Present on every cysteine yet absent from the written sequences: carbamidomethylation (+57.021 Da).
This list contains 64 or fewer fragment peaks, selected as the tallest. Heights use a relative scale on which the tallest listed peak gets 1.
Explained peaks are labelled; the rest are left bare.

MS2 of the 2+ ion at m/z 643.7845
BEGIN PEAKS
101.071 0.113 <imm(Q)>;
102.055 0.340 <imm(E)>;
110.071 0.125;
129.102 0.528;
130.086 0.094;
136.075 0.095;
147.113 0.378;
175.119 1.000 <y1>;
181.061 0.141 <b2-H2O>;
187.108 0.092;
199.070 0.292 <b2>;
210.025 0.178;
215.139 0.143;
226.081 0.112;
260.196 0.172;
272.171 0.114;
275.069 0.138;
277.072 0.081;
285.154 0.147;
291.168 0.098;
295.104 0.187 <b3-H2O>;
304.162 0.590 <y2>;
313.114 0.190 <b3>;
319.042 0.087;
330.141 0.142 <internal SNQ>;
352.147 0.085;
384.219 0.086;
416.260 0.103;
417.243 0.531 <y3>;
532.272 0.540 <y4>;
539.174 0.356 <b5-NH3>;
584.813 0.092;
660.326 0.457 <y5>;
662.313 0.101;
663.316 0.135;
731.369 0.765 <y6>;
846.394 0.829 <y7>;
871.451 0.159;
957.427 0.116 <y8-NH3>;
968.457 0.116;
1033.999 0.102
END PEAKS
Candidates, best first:
#1 [-17.0265]-QSNQDAQDIER (firm, 99%)
Elemental formula: C50H79N17O23 | Monoisotopic mass: 1285.5535 Da | Precursor error: +0.8 ppm | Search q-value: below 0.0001 | From protein: Tyrosine-protein phosphatase non-receptor type 13 (Ptpn13, Q64512) | Protein positions: 868-878 | Organism: Mus musculus | Residues the ladder does not order: Q1-S2

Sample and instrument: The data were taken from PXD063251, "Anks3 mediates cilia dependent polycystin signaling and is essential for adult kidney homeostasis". Species of origin: Mus musculus. Digest: trypsin. Data were collected on Q Exactive Plus.